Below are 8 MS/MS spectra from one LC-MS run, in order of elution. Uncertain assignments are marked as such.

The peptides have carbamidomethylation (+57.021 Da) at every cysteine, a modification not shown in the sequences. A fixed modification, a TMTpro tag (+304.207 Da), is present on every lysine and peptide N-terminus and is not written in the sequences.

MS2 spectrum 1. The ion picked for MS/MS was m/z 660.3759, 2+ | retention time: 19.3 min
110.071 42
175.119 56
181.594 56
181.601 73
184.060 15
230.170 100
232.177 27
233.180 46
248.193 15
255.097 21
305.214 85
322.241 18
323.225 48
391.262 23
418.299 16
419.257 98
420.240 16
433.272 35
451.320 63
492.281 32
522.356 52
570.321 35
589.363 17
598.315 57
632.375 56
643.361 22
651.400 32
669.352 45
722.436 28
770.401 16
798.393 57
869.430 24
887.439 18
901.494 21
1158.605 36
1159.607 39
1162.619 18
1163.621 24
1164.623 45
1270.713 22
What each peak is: {"cleaved tag": 305.214, "a2": 391.262, "b2": 419.257, "y1": 451.320, "y2": 522.356, "y3": 651.400, "b4": 669.352, "y4-H2O": 770.401, "b5": 798.393, "b6": 869.430, "y5": 901.494}
Possible peptides:
- GGLDEAK plus a sodium ion in place of a proton (+21.982 Da), site not determined (confidence 90%)
Organism: Mus musculus

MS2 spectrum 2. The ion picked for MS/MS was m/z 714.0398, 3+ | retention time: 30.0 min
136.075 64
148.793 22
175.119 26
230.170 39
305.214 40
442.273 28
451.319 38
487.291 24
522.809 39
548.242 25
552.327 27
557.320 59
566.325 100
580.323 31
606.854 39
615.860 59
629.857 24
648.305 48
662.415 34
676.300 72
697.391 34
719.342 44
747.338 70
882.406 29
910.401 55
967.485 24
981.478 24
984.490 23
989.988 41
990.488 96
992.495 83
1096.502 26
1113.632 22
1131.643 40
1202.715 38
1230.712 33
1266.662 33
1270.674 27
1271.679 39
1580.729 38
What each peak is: {"Y immonium": 136.075, "y1": 175.119, "cleaved tag": 305.214, "b7++": 487.291, "b8++": 522.809, "y6": 548.242, "b9-H2O++": 557.320, "b9++": 566.325, "b10-H2O++": 606.854, "b10++": 615.860, "y8": 676.300, "b11++": 697.391, "y9": 747.338, "y10": 910.401, "y12": 1096.502, "b9-H2O": 1113.632, "b9": 1131.643, "a10": 1202.715, "b10": 1230.712, "y18": 1580.729}
Possible peptides:
- VRPASSAASVYAGAGGSGS(+27.99)R (confidence 20%)
- VRPASSAASVYAGAGGS(+27.99)GSR (confidence 20%)
The peaks do not settle the modification site.

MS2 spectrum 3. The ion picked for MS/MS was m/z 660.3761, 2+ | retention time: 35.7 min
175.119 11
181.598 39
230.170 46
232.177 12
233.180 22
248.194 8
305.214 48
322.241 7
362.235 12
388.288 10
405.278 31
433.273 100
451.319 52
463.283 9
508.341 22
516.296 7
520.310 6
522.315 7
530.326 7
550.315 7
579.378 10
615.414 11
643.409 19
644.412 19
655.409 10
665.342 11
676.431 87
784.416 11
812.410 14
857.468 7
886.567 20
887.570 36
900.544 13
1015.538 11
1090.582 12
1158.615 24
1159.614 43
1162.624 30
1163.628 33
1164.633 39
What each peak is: {"cleaved tag": 305.214, "b1": 362.235, "y1": 451.319, "b2": 463.283, "y2": 508.341, "a3": 522.315, "b3": 550.315, "y3": 655.409, "b4": 665.342, "a5": 784.416, "b5": 812.410, "y5": 857.468}
Possible peptides:
- GTSS(+27.99)FGK (confidence 85%)
Bond coverage: 6 of 6 | Organism: Mus musculus | Order not shown by the fragments: none

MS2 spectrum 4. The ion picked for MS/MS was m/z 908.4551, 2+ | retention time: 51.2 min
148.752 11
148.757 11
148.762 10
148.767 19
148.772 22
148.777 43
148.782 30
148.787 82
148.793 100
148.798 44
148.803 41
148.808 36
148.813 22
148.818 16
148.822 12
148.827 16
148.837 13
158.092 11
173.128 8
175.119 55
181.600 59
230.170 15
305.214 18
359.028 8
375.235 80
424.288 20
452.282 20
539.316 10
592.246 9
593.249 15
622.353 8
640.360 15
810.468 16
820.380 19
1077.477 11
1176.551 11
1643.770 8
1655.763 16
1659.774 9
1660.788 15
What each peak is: {"y1-NH3": 158.092, "y1": 175.119, "cleaved tag": 305.214, "y3": 375.235, "a1": 424.288, "b1": 452.282, "b2": 539.316, "b3-H2O": 622.353, "b3": 640.360, "b5": 810.468, "y8": 820.380, "y11": 1077.477, "y12": 1176.551}
Possible peptides:
- FSTVAGES(+27.99)GSADTVR (confidence 45%)
- FSTVAGESGS(+27.99)ADTVR (confidence 45%)
The peaks do not settle the modification site.

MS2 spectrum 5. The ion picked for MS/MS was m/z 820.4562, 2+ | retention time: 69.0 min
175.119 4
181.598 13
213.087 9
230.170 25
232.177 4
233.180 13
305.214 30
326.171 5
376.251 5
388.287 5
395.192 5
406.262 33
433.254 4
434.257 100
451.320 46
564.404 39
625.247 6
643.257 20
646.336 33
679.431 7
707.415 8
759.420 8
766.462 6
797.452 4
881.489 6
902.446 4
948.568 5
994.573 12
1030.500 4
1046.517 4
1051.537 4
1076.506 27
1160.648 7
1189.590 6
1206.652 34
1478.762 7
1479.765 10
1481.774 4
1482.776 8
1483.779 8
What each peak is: {"int. PD": 213.087, "cleaved tag": 305.214, "int. PDL": 326.171, "a1": 406.262, "b1": 434.257, "y1": 451.320, "y2": 564.404, "int. PDLS(+27.99)SD": 643.257, "b3": 646.336, "y3": 679.431, "b4": 759.420, "y4": 766.462, "y5": 881.489, "y6": 994.573, "b7": 1076.506, "b8": 1189.590, "y8": 1206.652}
Possible peptides:
- EPDLS(+27.99)SDIK (confidence 85%)
Bond coverage: 7 of 8 | Order not shown by the fragments: P2-D3

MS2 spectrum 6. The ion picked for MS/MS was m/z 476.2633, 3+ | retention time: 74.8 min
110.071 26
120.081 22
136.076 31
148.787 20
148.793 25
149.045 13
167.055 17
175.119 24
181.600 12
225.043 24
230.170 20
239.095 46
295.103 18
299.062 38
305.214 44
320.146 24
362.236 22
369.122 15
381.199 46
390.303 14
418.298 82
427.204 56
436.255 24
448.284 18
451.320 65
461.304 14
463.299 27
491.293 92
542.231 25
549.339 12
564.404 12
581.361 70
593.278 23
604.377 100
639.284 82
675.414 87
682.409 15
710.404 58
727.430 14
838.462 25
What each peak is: {"H immonium": 110.071, "y1": 175.119, "cleaved tag": 305.214, "y5++": 320.146, "y3": 427.204, "a1": 463.299, "b1": 491.293, "y4": 542.231, "b2": 604.377, "y5": 639.284, "b3": 675.414}
Possible peptides:
- WLAIPDHS(+27.99)R (confidence 90%)
Bond coverage: 7 of 8 | Organism: Mus musculus | Order not shown by the fragments: H7-S8

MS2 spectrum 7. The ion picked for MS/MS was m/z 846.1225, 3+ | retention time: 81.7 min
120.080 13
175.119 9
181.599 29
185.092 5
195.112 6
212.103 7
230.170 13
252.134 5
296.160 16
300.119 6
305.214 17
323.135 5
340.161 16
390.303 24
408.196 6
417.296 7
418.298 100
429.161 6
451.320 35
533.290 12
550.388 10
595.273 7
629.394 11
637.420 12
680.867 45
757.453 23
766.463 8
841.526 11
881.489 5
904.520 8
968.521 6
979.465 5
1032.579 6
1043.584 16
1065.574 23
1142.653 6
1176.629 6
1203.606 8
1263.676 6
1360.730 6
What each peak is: {"F immonium": 120.080, "int. SP": 185.092, "int. PP": 195.112, "int. PN": 212.103, "int. PPT": 296.160, "int. PSD": 300.119, "cleaved tag": 305.214, "int. PNQ": 340.161, "a1": 390.303, "b1": 418.298, "int. PSDE": 429.161, "y1": 451.320, "y7++": 533.290, "y2": 550.388, "int. PPTPSD": 595.273, "b3": 629.394, "y3": 637.420, "y10++": 680.867, "b4": 757.453, "y4": 766.463, "y5": 881.489, "b5": 904.520, "y6": 968.521, "b6": 1032.579, "y7": 1065.574, "b8": 1176.629, "y9": 1263.676, "y10": 1360.730}
Possible peptides:
- IPNQFQGSPPTPSDESVK (confidence 75%)

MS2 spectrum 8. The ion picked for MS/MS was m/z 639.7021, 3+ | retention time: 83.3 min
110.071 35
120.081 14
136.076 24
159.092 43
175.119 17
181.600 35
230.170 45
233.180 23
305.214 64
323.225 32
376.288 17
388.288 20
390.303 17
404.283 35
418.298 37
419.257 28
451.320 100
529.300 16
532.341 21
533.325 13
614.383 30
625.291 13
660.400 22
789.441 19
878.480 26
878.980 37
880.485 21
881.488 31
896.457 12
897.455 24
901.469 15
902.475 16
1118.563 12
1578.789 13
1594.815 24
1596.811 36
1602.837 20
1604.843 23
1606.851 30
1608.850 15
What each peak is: no ion series assigned
Possible peptides: not identified

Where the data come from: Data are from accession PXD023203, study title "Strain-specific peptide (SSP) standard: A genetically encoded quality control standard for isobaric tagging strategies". Source species: Mus musculus. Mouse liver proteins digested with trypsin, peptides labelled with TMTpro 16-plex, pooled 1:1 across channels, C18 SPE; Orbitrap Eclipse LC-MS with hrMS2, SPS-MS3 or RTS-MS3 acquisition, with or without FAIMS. Recorded for this sample: material: liver; mixed channels: liver from 8 mouse strains (129S1/SvImJ, A/J, C57BL/6J, CAST/EiJ, NOD/ShiLtJ, NZO/HlLtJ, PWK/PhJ, WSB/EiJ). The proteins underwent trypsin digestion. Peptides were fragmented with HCD and the spectra were recorded on Orbitrap Eclipse.